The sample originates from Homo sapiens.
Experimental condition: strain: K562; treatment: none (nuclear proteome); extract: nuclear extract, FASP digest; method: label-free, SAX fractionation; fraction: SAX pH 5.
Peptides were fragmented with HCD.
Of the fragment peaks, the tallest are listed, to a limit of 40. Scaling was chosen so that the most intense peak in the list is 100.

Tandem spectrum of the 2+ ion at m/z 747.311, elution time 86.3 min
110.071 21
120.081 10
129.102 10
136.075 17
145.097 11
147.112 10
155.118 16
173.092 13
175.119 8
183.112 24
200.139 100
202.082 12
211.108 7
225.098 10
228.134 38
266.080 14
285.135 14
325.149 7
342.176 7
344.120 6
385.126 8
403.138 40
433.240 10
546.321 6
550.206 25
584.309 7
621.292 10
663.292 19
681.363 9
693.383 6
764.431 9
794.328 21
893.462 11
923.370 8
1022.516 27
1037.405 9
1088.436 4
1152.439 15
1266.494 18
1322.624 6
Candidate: NLNDNEMLFHSC[+57.0215]
Estimated confidence: firm, 99%
Mods: carbamidomethylation on C12 | Elemental formula: C61H92N18O22S2 | Calculated mass: 1492.6075 Da | Bond coverage: 9 of 11 | Source protein: Deubiquitinase MYSM1 (MYSM1, Q5VVJ2) | Protein's organism: Homo sapiens | Order not shown by the fragments: N1-L2, S11-C12
Peak assignments: y2 at 266.080, y3 at 403.138, y4 at 550.206, y5 at 663.292, y6 at 794.328, y7 at 923.370, y8 at 1037.405, y9 at 1152.439, y10 at 1266.494, b2 at 228.134, b3 at 342.176, y3-H2O at 385.126, b2-NH3 at 211.108, b3-NH3 at 325.149, a2 at 200.139, internal-HS at 225.098, internal-FH at 285.135, internal-NDN at 344.120, imm. H at 110.071, imm. F at 120.081